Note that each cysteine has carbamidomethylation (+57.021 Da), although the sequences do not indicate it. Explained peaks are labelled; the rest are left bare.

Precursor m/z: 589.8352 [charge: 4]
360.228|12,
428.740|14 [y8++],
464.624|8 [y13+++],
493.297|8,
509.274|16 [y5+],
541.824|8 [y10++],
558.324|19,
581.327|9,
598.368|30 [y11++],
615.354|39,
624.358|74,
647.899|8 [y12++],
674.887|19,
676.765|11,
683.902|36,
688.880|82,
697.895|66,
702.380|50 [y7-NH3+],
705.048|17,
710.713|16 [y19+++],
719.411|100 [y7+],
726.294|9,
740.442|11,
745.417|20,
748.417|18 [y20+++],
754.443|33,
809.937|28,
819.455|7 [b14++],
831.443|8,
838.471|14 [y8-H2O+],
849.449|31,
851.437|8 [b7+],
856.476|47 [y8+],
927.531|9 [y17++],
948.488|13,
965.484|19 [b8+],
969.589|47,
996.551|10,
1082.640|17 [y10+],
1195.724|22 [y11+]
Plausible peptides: {"LLEM[Oxidation]GYKNPVLLLHPLGGFTK": "99%"}
Mods: oxidation on M4
Elemental formula: C111H178N26O28S
Theoretical neutral mass: 2355.3025 Da
Precursor error: +3.9 ppm
Matched intensity: 41%
Bond coverage: 11 of 20
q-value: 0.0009
Precursor neutral mass: 2355.312 Da
Stretches of unproven order: E3-M4, G5-K7, P15-L16, G17-K21

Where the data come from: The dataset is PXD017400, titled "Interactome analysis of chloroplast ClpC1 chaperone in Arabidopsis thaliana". Organism of origin: Arabidopsis thaliana. Recorded for this sample: material: rosette leaf, StrepTactin affinity eluate. Protease for the digest: trypsin. The peptides were measured on Q Exactive.